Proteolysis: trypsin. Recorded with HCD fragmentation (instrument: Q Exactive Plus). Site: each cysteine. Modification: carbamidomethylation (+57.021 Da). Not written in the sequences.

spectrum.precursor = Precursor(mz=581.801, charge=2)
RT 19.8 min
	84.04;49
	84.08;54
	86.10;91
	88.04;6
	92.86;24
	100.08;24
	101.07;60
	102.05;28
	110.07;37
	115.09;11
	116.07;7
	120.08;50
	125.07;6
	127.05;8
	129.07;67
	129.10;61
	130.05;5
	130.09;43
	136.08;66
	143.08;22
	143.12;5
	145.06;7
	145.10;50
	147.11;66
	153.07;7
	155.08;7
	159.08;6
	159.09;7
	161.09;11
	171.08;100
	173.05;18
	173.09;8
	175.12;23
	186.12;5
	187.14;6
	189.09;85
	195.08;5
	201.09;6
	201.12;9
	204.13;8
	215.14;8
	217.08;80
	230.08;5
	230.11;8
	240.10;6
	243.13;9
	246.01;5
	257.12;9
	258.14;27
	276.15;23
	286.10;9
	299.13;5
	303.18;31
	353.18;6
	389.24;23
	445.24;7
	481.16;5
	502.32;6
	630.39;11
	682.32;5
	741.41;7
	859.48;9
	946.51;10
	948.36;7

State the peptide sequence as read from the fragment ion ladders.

Taking the precursor at m/z 581.801 with its charge of 2+, we get a neutral mass of 1161.587 Da.

y fragments, read from the C-terminus, starting with one water and one proton (19.018):
y1 147.11: +128.09 = K
y2 276.15: +129.04 = E
y3 389.24: +113.09 = L/I
y4 502.32: +113.08 = L/I
y5 630.39: +128.07 = Q
y7 859.48: +229.09 = a gap that may be Q + T (this step gives no order)
y8 946.51: +87.03 = S
Going from the last y ion to the whole peptide (MH+): 216.08 = a gap that may be D + T, or E + S (this step gives no order)

These steps get as far as [gap 216.08]S[gap 229.09]QLLEK, leaving the gaps open. L is written for L/I.

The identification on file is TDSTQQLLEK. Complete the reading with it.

216.08 = TD (calculated 216.075)
229.09 = TQ (calculated 229.106)
Calculated mass 1161.588 Da; observed 1161.587 Da.

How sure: 99%
Peak labels:
84.04,Imm-E-H2O
84.08,Imm-K-NH3
86.10,Imm-L/I
88.04,Imm-D
101.07,Imm-Q
102.05,Imm-E
129.10,y1-H2O
130.09,y1-NH3
147.11,y1
189.09,a2
217.08,b2
258.14,y2-H2O
276.15,y2
286.10,b3-H2O
389.24,y3
502.32,y4
630.39,y5
741.41,y6-NH3
859.48,y7
946.51,y8